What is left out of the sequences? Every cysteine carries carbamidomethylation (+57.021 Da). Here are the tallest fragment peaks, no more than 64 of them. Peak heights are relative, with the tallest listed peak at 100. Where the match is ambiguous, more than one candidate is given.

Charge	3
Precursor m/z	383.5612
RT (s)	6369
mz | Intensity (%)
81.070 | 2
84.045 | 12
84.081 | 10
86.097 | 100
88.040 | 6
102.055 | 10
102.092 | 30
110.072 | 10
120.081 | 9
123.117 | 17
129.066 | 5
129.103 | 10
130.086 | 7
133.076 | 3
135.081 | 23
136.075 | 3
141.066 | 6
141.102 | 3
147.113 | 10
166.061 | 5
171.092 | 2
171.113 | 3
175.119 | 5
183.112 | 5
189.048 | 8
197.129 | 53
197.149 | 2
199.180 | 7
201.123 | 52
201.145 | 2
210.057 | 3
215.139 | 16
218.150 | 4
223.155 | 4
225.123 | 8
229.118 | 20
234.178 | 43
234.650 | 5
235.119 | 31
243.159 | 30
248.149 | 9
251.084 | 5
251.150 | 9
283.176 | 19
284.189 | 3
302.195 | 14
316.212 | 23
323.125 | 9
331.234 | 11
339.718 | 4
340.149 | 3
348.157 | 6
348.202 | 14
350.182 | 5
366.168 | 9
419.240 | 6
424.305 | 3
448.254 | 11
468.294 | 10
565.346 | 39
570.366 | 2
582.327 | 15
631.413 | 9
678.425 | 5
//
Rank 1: ELDIIPHIAK - 0.99
Mods: none; Elemental formula: C53H89N13O15; Calculated monoisotopic mass: 1147.6601 Da; Precursor mass error: +1.4 ppm; Matched intensity: 45%; From protein: asparaginase (C27A7.5, Q9U3P0); Protein positions: 488-497; Taxon: Caenorhabditis elegans; Order taken from the database: E1-I4
Labelled peaks: 86.097 -> imm L/I | 201.123 -> y2-NH3 | 565.346 -> y5 | 283.176 -> y5 2+ | 215.139 -> a2 | 348.202 -> internal IPH | 84.045 -> imm E-H2O | 331.234 -> y3 | 102.055 -> a1 | 468.294 -> y4 | 147.113 -> y1 | 84.081 -> imm K-NH3 | 129.103 -> y1-H2O | 110.072 -> imm H | 225.123 -> b2-H2O | 130.086 -> y1-NH3 | 88.040 -> imm D | 419.240 -> internal PHIA | 234.650 -> y4 2+ | 678.425 -> y6 | 339.718 -> y6 2+ | 218.150 -> y2 | 340.149 -> b3-H2O

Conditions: The study covers Caenorhabditis elegans and Homo sapiens. Digestion protease: trypsin. Run on Q Exactive HF, fragmented with HCD.